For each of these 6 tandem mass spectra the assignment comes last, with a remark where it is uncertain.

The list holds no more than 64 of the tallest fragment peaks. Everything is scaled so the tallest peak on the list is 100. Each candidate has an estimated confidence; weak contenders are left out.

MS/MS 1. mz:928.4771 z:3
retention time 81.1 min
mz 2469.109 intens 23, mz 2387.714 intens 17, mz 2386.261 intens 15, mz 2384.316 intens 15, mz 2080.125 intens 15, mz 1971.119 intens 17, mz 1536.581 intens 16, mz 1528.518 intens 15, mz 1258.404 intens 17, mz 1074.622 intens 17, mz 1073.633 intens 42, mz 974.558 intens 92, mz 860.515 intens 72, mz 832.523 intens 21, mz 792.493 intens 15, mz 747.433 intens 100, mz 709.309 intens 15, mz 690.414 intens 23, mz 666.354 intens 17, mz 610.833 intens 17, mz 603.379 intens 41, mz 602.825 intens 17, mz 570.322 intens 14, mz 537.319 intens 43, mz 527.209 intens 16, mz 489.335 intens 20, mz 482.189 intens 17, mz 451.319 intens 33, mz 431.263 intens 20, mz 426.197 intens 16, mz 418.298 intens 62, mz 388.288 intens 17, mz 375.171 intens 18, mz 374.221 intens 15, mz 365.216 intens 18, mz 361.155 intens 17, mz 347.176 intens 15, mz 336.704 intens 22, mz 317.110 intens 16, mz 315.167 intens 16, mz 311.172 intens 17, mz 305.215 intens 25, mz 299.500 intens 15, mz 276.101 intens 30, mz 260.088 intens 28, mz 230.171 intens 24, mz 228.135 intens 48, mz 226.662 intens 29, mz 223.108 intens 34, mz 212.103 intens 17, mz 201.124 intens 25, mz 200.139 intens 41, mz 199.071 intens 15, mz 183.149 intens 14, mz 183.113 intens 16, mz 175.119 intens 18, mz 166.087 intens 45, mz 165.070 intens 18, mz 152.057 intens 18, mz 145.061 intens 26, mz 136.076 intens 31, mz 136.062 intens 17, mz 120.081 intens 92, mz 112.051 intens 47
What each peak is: 747.433 is b(5), 974.558 is b(7), 120.081 is Imm-F, 860.515 is b(6), 418.298 is b(1), 166.087 is y(1), 1073.633 is b(8), 603.379 is b(3), 223.108 is y(2), 260.088 is int SGN[Deamidated], 305.215 is tag ion, 690.414 is b(4), 832.523 is a(6), 489.335 is b(2), 375.171 is int VM[Oxidation]Q, 361.155 is int NVM[Oxidation], 482.189 is y(5), 317.110 is int SGN[Deamidated]G, 315.167 is int SIN, 709.309 is y(7)
Top candidate: [TMTpro]-LANSGINVM[Oxidation]QVADLQSINISGN[Deamidated]GF (90%)
Share of listed intensity explained: 46%

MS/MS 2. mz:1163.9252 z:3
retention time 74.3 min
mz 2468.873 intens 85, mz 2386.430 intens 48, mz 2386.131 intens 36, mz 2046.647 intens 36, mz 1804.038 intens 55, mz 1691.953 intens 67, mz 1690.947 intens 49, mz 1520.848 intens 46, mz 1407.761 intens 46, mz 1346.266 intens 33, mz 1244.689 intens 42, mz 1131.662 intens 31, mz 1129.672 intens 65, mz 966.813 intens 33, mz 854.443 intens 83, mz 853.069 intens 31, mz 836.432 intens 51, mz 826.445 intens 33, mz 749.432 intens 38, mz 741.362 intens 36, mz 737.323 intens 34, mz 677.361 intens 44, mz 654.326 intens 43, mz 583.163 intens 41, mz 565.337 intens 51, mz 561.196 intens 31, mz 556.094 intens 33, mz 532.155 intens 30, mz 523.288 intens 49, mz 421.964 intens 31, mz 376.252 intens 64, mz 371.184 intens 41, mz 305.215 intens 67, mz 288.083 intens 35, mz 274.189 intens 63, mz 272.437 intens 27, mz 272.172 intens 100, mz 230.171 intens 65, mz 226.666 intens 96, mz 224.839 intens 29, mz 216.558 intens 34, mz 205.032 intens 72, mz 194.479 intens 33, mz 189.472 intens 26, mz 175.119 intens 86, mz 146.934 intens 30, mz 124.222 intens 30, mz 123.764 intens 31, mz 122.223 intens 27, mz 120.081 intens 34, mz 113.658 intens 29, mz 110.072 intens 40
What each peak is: 272.172 is y(2), 175.119 is y(1), 854.443 is b(5), 1691.953 is y(11) iso1, 305.215 is tag ion, 1129.672 is y(6), 376.252 is b(1), 1804.038 is y(12), 836.432 is b(5)-H2O, 565.337 is y(6)(2+), 1690.947 is y(11), 523.288 is b(2), 1520.848 is y(9), 1407.761 is y(8), 677.361 is b(4)-CH4SO, 654.326 is b(3), 1244.689 is y(7), 741.362 is b(4), 826.445 is a(5)
Top candidate: [TMTpro]-AM[Oxidation]MSINGDEDSAAALGLLYDYYK[TMTpro]VPR at M+2 (55%); [TMTpro]-AM[Oxidation]MSIN[Deamidated]GDEDSAAALGLLYDYYK[TMTpro]VPR at M+1 (45%)

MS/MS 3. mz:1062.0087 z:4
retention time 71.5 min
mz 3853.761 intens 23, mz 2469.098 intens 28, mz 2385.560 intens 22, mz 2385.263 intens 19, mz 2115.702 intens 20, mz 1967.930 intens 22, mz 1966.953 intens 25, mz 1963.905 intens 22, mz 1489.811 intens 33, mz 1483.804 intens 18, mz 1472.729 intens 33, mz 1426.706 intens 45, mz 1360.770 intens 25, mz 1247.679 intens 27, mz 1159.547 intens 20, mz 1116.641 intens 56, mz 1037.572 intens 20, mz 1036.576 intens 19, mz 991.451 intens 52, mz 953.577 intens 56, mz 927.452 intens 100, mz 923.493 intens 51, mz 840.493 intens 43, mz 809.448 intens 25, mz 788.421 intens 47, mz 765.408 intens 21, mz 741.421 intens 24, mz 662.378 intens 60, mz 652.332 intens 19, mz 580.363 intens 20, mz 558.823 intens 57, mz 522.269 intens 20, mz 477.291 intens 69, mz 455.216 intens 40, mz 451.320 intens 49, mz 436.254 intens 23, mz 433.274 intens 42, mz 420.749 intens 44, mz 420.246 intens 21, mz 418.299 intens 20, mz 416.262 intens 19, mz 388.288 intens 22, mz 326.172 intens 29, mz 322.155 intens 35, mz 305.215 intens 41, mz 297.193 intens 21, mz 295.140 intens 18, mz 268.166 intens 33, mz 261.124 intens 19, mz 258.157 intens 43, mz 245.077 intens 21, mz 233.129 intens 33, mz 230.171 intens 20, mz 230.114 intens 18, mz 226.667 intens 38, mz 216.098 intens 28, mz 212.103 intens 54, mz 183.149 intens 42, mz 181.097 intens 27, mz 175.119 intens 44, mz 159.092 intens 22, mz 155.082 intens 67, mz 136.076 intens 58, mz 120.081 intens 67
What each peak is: 927.452 is y(9)-CH4SO, 120.081 is Imm-F, 662.378 is b(3), 136.076 is Imm-Y, 212.103 is int PGG, 991.451 is y(9), 923.493 is b(6), 1426.706 is y(14)-CH4SO, 175.119 is y(1), 258.157 is y(2)-CH4SO, 433.274 is b(1), 305.215 is tag ion, 322.155 is y(2), 268.166 is int PGL, 216.098 is int GTG, 809.448 is b(4), 1037.572 is b(7) iso1, 1159.547 is y(11)-CH4SO, 1036.576 is b(7)
Top candidate: [TMTpro]-QTQFGGLNTPYPGGLN[Deamidated]TPYPGGMTPGLMTPGTGELDM[Oxidation]R (30%); [TMTpro]-QTQFGGLNTPYPGGLNTPYPGGMTPGLMTPGTGELDM[Oxidation]R at M+1 (15%); [TMTpro]-QTQFGGLN[Deamidated]TPYPGGLNTPYPGGMTPGLMTPGTGELDM[Oxidation]R (15%); anything else (40%)

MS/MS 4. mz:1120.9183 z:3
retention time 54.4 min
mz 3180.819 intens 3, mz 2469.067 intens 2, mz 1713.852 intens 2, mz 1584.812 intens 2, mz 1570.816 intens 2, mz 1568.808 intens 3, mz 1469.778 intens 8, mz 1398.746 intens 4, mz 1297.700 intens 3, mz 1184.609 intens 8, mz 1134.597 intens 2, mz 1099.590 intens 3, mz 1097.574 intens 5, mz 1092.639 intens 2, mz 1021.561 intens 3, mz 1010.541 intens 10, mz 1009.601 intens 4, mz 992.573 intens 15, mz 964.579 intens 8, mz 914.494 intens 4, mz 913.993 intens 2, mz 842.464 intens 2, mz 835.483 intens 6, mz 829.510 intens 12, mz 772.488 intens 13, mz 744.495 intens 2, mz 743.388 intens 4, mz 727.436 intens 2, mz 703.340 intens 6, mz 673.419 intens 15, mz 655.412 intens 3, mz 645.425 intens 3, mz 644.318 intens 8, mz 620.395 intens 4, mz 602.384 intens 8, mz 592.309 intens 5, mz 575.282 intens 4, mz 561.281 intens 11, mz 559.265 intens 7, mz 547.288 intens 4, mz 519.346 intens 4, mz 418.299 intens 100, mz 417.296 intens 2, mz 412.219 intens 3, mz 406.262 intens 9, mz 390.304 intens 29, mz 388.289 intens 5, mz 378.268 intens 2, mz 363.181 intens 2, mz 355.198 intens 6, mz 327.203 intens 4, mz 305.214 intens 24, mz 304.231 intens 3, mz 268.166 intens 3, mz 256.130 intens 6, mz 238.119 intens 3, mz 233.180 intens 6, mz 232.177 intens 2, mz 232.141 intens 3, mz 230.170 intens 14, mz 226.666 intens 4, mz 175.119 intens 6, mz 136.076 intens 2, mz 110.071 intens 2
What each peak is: 305.214 is tag ion, 561.281 is y(5), 1010.541 is y(10)-CH4SO, 406.262 is b(1), 1469.778 is y(15)-CH4SO, 1184.609 is y(12)-CH4SO, 602.384 is b(3)-H2O, 644.318 is y(6)-CH4SO, 175.119 is y(1), 835.483 is b(5), 1097.574 is y(11)-CH4SO, 519.346 is b(2), 743.388 is y(7)-CH4SO, 620.395 is b(3), 914.494 is b(10)(2+) iso1, 1398.746 is y(14)-CH4SO, 232.141 is y(2), 1297.700 is y(13)-CH4SO, 1021.561 is b(6), 1584.812 is b(24)-NH3(2+), 1713.852 is y(17)-CH4SO, 1134.597 is b(15)-H2O(2+), 363.181 is y(3), 378.268 is a(1), 913.993 is b(10)(2+), 727.436 is b(7)(2+)
Top candidate: [TMTpro]-TITSQWK[TMTpro]EEDATLSSPAVVM[Oxidation]PTMGR at M+1 (90%)
Share of listed intensity explained: 32%

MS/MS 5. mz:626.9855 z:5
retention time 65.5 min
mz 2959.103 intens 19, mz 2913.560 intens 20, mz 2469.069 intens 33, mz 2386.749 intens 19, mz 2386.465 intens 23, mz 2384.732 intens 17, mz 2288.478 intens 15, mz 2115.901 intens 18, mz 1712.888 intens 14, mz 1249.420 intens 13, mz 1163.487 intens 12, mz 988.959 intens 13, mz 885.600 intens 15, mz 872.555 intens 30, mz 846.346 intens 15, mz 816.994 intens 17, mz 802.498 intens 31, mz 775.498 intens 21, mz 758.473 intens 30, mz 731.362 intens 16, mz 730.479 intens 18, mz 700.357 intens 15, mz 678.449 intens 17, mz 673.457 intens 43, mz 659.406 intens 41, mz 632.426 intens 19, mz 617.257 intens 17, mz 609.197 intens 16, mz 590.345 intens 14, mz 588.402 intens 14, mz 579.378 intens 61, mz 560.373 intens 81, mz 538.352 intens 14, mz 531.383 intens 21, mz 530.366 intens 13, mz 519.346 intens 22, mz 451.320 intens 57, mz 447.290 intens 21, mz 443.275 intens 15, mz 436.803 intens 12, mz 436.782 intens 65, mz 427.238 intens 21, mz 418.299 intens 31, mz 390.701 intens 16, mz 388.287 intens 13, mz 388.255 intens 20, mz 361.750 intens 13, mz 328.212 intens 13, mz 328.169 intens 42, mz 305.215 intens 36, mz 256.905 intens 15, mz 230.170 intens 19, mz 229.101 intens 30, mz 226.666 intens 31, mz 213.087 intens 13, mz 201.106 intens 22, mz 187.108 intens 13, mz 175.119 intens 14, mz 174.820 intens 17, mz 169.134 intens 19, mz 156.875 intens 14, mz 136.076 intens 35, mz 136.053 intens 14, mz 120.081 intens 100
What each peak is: 560.373 is b(3), 436.782 is y(6)(2+), 579.378 is y(3), 451.320 is y(1), 673.457 is b(4), 328.169 is int VPM, 659.406 is int PK[TMTpro]E, 305.215 is tag ion, 802.498 is b(5), 872.555 is y(6), 758.473 is y(5)-NH3, 775.498 is y(5), 447.290 is b(2), 427.238 is int VPMV, 388.255 is y(5)(2+), 678.449 is y(4), 816.994 is b(10)(2+)
Top candidate: [TMTpro]-AAILETAPK[TMTpro]EVPMVVVPPVGAK[TMTpro] at M+2 (90%)
Share of listed intensity explained: 41%

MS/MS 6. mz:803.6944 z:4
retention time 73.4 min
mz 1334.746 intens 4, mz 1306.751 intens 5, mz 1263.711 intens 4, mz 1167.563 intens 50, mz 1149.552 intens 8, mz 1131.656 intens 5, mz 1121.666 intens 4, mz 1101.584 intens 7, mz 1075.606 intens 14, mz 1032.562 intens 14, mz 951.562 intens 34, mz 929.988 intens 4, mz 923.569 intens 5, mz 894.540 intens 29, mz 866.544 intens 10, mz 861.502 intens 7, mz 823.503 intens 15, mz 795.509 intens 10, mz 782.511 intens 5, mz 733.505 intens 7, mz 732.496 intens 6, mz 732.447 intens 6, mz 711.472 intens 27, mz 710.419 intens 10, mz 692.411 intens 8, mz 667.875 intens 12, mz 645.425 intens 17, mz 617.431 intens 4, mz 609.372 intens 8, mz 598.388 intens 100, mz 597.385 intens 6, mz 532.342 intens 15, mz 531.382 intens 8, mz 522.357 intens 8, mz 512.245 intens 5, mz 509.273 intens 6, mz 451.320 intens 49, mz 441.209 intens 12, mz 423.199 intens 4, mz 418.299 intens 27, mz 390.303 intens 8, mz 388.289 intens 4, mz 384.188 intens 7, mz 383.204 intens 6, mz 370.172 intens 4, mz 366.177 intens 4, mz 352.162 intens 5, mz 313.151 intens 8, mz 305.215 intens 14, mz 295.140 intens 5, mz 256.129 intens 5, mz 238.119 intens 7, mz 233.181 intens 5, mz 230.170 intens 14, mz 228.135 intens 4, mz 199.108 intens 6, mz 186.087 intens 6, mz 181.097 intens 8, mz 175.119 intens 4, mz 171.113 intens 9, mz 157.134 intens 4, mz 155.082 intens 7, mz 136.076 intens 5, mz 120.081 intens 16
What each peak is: 598.388 is y(2), 451.320 is y(1), 711.472 is y(3), 418.299 is b(1), 645.425 is b(3), 120.081 is Imm-F, 532.342 is b(2), 1032.562 is b(7), 305.215 is tag ion, 710.419 is int PERIIT, 390.303 is a(1), 609.372 is int PERII, 238.119 is int TGP-H2O, 861.502 is b(5), 383.204 is int PER, 256.129 is int TGP, 782.511 is y(4), 617.431 is a(3)
Top candidate: [TMTpro]-INISEGNCPERIITLTGPTN[Deamidated]AIFK[TMTpro] at M+1 (65%); [TMTpro]-INISEGNCPERIITLTGPTNAIFK[TMTpro] at M+2 (25%)

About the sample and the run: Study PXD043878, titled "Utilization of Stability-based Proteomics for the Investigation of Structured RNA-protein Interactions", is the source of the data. The sample was sourced from Homo sapiens. Sample conditions: strain: LNCaP; material: nuclear lysate. Proteolysis was carried out with trypsin. How were the spectra acquired? On Orbitrap Exploris 480, using HCD.